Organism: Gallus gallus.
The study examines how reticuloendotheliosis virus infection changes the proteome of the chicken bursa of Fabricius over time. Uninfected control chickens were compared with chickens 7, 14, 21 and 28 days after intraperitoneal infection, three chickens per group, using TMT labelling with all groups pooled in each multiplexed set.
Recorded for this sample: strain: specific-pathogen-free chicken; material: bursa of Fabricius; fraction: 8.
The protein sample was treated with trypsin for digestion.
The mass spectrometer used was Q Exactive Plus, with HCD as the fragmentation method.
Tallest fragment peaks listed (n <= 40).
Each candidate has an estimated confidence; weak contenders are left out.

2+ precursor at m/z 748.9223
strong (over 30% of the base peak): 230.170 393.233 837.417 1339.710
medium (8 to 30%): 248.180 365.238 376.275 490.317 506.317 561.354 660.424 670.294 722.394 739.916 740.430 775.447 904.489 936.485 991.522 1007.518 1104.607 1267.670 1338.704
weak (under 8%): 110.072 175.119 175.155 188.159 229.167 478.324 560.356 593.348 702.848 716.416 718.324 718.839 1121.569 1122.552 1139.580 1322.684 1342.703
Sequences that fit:
1. [TMT6plex]-YLSEDVANK[TMT6plex] - 99%
Modifications: a TMT 6/10/11-plex tag on the N-terminus and a TMT 6/10/11-plex tag on K9
Precursor mass error: +0.8 ppm
Explained intensity: 71%
Bond coverage: 8 of 8
Precursor neutral mass: 1495.830 Da
Residues whose order the peaks leave open: none
Interpreted peaks: 230.170: whole tag, 365.238: a1+, 376.275: y1+, 393.233: b1+, 478.324: a2+, 490.317: y2+, 506.317: b2+, 561.354: y3+, 593.348: b3+, 660.424: y4+, 722.394: b4+, 739.916: precursor-H2O++, 775.447: y5+, 837.417: b5+, 904.489: y6+, 936.485: b6+, 991.522: y7+, 1007.518: b7+, 1104.607: y8+, 1121.569: b8+